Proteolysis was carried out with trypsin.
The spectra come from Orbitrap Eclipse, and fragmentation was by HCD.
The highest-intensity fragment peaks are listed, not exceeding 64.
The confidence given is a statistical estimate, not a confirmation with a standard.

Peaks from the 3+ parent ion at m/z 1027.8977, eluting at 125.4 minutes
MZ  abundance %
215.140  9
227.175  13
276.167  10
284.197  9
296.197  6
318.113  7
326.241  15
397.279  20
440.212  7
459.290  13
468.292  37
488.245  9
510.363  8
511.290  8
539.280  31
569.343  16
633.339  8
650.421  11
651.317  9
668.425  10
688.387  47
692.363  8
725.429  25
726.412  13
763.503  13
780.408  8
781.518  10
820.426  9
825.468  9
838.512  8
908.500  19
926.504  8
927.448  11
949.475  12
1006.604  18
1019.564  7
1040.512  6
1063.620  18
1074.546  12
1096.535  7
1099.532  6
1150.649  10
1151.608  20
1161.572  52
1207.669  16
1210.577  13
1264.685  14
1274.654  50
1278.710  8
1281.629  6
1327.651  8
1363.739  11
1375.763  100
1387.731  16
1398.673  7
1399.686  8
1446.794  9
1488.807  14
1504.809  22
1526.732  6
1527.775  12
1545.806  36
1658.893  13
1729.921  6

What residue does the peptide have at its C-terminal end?
Arginine, R.

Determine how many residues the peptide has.
The peptide has 32 residues.

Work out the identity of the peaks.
{"468.292": "y4+", "569.343": "y5+", "725.429": "y7+", "838.512": "y8+", "1006.604": "y10+", "1063.620": "y11+", "1150.649": "y12+", "1207.669": "y13+", "1278.710": "y14+", "1375.763": "y15+", "688.387": "y15++", "1504.809": "y16+", "440.212": "b5+", "539.280": "b6+", "1151.608": "b12+", "1264.685": "b13+", "1363.739": "b14+", "276.167": "y5-H2O++", "1446.794": "b15-H2O+", "511.290": "a6+", "215.140": "internal TI"}

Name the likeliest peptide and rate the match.
VEGGPVPLESSVLVTIEPAGSGPALGVTPPVR
Estimated confidence: 99%
Likely also present: LLVALGTLISDDSNAIQLAK (2+), giving b2+ 227.175, b3+ 326.241, b4+ 397.279, y4+ 459.290, b5+ 510.363, b8+ 781.518, y10+ 1074.546, y11+ 1161.572, y12+ 1274.654, y13+ 1387.731, y15+ 1545.806, y16+ 1658.893, y17+ 1729.921